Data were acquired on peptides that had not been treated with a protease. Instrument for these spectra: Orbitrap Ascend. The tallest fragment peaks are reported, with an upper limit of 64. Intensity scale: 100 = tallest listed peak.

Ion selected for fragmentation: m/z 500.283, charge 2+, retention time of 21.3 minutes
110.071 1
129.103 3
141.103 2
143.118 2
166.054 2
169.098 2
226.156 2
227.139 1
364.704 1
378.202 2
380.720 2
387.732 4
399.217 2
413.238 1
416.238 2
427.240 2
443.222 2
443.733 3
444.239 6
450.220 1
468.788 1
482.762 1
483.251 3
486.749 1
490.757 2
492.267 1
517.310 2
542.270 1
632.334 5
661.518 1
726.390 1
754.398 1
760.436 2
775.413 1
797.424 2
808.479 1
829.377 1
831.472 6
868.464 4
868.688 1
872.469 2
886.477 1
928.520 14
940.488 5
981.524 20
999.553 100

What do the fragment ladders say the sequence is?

In neutral form, the 2+ precursor at m/z 500.283 has a mass of 998.551 Da.

Here is the y series, read from the C-terminus and starting from water plus a proton (19.018):
y 517.310: +498.292 = a stretch that the mass alone does not identify
y 632.334: +115.024 = D
y 760.436: +128.102 = K
y 831.472: +71.036 = A
y 928.520: +97.048 = P
From the final y ion to the whole peptide (MH+): 71.04 = A

From the N-terminus, the b series, with one proton (1.007) as its origin:
b2 169.098: +168.091 = maybe A + P; order not shown
b 483.251: +314.153 = maybe Q + W; order not shown
b 868.464: +385.213 = a stretch that the mass alone does not identify
End of the b ladder to MH+ - H2O: 113.08 = L/I

Result: APAKD(385.213 Da)L, incomplete where a mass is shown. Each L may be isoleucine.

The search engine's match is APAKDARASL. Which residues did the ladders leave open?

ARAS weighs 385.207, for the gap of 385.213.
Peptide mass: 998.551 Da (calculated).

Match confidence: 98%
Fragment assignments:
- y5, 517.310
- y6, 632.334
- y7, 760.436
- y7²⁺, 380.720
- y8, 831.472
- y8²⁺, 416.238
- y9, 928.520
- b2, 169.098
- b5, 483.251
- b9, 868.464
- a2, 141.103
- precursor, 999.553